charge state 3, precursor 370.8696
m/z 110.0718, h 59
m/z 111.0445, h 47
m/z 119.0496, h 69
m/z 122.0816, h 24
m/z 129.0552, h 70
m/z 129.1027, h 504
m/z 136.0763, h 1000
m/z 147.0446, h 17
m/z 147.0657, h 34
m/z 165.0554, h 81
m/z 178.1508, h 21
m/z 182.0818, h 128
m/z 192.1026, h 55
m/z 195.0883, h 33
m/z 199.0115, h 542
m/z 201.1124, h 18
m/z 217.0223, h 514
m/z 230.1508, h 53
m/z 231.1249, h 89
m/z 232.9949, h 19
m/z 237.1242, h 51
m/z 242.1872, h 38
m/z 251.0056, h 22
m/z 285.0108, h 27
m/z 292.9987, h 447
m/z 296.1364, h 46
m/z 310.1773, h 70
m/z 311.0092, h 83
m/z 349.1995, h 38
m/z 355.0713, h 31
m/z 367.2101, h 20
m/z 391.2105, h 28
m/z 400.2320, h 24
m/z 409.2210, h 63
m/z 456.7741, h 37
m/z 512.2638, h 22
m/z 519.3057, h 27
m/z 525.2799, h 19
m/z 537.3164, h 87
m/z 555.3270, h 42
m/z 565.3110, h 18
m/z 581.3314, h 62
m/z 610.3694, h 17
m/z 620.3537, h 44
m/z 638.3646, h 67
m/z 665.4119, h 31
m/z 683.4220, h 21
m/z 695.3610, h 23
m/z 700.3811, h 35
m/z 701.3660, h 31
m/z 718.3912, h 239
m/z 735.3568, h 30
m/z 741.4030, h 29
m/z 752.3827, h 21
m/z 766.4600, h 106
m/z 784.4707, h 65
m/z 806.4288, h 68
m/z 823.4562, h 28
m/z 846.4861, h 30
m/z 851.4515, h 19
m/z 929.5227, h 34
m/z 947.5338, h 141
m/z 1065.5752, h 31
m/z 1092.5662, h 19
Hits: {"YTKHGTLKY": "99%"}
Formula: C52H79N13O14
Monoisotopic mass: 1109.5869 Da
Error: +0.0 ppm
Share of listed intensity explained: 36%
Cleavages seen: 6 of 8
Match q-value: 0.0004
Measured neutral mass: 1109.587 Da
Peak annotations: immonium H = 110.0718, immonium Y = 136.0763, y1 = 182.0818, a2 = 237.1242, HGT internal = 296.1364, y2 = 310.1773, TKH-H2O internal = 349.1995, TKH internal = 367.2101, HGTL internal = 409.2210, b4-H2O = 512.2638, y5 = 581.3314, y6-H2O = 700.3811, y6-NH3 = 701.3660, y6 = 718.3912, y7 = 846.4861, b8 = 929.5227, y8 = 947.5338

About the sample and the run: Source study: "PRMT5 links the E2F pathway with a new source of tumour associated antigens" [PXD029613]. The sample originates from Homo sapiens. Immunopeptidomics of HLA class I peptides from HCT116 colon cancer cells treated with the PRMT5 inhibitor T1-44 or DMSO vehicle. The aim is to find retained-intron-derived peptides presented on MHC class I after PRMT5 inhibition. HLA class I complexes immunoprecipitated with W6/32 antibody, eluted with acetic acid, peptides separated on ProSwift RP-1S into two pooled fractions (even/odd), label-free, Orbitrap Fusion Lumos. Sample details: strain: HCT116; material: colon cancer cells. Digestion: none; peptides measured without protease treatment. Run on Orbitrap Fusion Lumos.